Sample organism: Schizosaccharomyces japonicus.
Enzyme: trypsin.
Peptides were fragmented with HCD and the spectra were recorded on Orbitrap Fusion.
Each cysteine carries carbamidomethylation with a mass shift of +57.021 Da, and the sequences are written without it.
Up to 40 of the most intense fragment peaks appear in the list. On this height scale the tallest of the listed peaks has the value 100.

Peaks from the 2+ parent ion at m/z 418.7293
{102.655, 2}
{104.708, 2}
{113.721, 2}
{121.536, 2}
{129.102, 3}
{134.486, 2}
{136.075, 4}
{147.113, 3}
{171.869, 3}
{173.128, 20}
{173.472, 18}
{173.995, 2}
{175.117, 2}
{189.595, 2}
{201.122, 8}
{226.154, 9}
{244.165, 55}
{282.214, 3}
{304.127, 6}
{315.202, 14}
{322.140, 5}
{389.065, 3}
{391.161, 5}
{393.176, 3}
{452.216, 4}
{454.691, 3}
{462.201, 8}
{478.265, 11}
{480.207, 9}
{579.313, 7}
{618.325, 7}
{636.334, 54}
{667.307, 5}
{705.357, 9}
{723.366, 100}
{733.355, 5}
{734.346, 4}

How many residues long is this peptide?
It has 8 residues.

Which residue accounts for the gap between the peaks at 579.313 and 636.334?
gap=57.021; residue=glycine (G); residue mass=57.021

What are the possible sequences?
LSGTYAPK (near certain)

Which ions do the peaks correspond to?
147.113 (y1) | 244.165 (y2) | 315.202 (y3) | 478.265 (y4) | 579.313 (y5) | 636.334 (y6) | 723.366 (y7) | 201.122 (b2) | 129.102 (y1-H2O) | 226.154 (y2-H2O) | 618.325 (y6-H2O) | 705.357 (y7-H2O) | 173.128 (a2) | 304.127 (internal-GTY-H2O) | 322.140 (internal-GTY) | 393.176 (internal-GTYA) | 136.075 (Imm-Y)

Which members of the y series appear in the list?
y1, y2, y3, y4, y5, y6 and y7.

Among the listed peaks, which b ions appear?
b2.

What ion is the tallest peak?
m/z 723.366 represents y7, namely the last 7 residues (SGTYAPK), charge 1+.

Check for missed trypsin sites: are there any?
No.